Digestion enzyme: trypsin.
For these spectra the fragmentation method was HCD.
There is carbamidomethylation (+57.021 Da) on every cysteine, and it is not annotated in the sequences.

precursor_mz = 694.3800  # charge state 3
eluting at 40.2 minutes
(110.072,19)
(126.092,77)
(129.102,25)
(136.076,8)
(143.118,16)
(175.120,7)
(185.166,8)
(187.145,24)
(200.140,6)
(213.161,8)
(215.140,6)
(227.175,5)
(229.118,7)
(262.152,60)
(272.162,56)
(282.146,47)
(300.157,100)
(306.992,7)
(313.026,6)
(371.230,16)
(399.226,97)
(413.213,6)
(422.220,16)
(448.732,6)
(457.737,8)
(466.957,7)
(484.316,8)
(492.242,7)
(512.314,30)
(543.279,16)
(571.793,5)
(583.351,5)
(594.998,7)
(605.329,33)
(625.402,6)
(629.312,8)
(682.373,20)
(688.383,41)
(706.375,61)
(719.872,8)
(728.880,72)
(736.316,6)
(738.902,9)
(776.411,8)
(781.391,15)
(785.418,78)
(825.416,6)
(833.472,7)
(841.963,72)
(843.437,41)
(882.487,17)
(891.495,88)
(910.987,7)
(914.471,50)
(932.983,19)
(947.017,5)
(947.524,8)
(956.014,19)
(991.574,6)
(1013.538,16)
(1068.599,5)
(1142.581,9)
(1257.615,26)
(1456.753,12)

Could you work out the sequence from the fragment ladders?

Precursor (3+) at m/z 694.3800: neutral mass 2080.118 Da.

Starting from water plus a proton (19.018), the y series reads from the C-terminus:
y1 175.120: +156.102 = R
y2 262.152: +87.032 = S
y4 492.242: +230.090 = tentatively E + T, or M + V, order unknown
y5 605.329: +113.087 = L/I
y6 706.375: +101.046 = T
y7 843.437: +137.062 = H
y8 914.471: +71.034 = A
y9 1013.538: +99.067 = V
y10 1142.581: +129.043 = E
y11 1257.615: +115.034 = D
y13 1456.753: +199.138 = tentatively A + K, order unknown
From the last y ion to the intact peptide (MH+): 624.37 = an unresolved gap

Series: b; read from: N-terminus; start: a proton (1.007):
b2 300.157: +299.150 = tentatively L/I + W, order unknown
b3 399.226: +99.069 = V
b4 512.314: +113.088 = L/I
b5 625.402: +113.088 = L/I
b? 1068.599: +443.197 = an unresolved gap

Partial sequence: <gap 299.150>VLL<gap 199.138>DEVAHTL<gap 230.090>SR. I and L are not distinguished.

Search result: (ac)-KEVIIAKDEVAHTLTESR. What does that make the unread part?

299.150 Da is (ac)-KE, whose residues add up to 299.148.
199.138 Da is AK, whose residues add up to 199.132.
230.090 Da is TE, whose residues add up to 230.090.
Calculated mass 2080.116 Da; observed 2080.118 Da.

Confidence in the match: 90%
Fragment assignments:
m/z 175.120: y1+
m/z 262.152: y2+
m/z 492.242: y4+
m/z 605.329: y5+
m/z 706.375: y6+
m/z 843.437: y7+
m/z 422.220: y7++
m/z 914.471: y8+
m/z 457.737: y8++
m/z 1013.538: y9+
m/z 1142.581: y10+
m/z 571.793: y10++
m/z 1257.615: y11+
m/z 629.312: y11++
m/z 1456.753: y13+
m/z 728.880: y13++
m/z 785.418: y14++
m/z 841.963: y15++
m/z 891.495: y16++
m/z 956.014: y17++
m/z 300.157: b2+
m/z 399.226: b3+
m/z 512.314: b4+
m/z 625.402: b5+
m/z 1068.599: b9+
m/z 688.383: b12++
m/z 738.902: b13++
m/z 825.416: y7-H2O+
m/z 413.213: y7-H2O++
m/z 448.732: y8-H2O++
m/z 719.872: y13-H2O++
m/z 776.411: y14-H2O++
m/z 882.487: y16-H2O++
m/z 947.017: y17-H2O++
m/z 282.146: b2-H2O+
m/z 143.118: a1+
m/z 272.162: a2+
m/z 371.230: a3+
m/z 484.316: a4+
m/z 185.166: internal VI-CO
m/z 187.145: internal TL-CO
m/z 200.140: internal AK
m/z 213.161: internal VI
m/z 215.140: internal TL
m/z 227.175: internal II
m/z 229.118: internal EV
m/z 110.072: immonium H
m/z 947.524: y17-H2O++ M+1